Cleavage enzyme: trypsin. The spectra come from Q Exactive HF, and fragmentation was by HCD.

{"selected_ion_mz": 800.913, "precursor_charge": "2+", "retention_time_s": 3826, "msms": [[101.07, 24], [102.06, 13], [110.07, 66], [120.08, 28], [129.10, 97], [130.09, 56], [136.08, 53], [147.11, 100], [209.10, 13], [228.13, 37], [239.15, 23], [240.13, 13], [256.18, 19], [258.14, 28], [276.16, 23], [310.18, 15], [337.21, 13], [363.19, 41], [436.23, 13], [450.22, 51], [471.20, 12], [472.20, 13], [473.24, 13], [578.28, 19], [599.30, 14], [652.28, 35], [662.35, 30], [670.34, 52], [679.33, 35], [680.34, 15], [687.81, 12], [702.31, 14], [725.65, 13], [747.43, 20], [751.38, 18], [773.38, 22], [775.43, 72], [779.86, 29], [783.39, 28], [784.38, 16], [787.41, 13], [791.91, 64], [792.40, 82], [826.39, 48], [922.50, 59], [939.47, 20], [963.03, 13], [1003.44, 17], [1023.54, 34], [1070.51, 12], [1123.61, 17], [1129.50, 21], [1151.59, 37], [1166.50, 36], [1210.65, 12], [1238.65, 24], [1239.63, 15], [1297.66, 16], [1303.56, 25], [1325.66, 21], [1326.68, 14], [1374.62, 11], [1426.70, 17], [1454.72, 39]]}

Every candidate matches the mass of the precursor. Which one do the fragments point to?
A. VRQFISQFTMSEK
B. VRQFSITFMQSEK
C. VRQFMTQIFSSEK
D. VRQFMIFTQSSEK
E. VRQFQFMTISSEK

Answer: D, VRQFMIFTQSSEK. Matched b and y ion counts: 9 for A, 9 for B, 13 for C, 19 for D and 11 for E.

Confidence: 0.99
Peaks accounted for: y1 at 147.11, y1-H2O at 129.10, precursor-NH3++ at 792.40, b6 at 775.43, precursor-H2O++ at 791.91, b7 at 922.50, y1-NH3 at 130.09, y4 at 450.22, y7 at 826.39, y3 at 363.19, b12 at 1454.72, b9 at 1151.59, y6 at 679.33, b8 at 1023.54, b5 at 662.35, y2-H2O at 258.14, Imm-F at 120.08, Imm-Q at 101.07, b10 at 1238.65, y2 at 276.16, b2-NH3 at 239.15, b11 at 1325.66, y8 at 939.47, a6 at 747.43, b2 at 256.18, y5 at 578.28, y12++ at 751.38, a9 at 1123.61, a11 at 1297.66, Imm-E at 102.06, y9 at 1070.51, a10 at 1210.65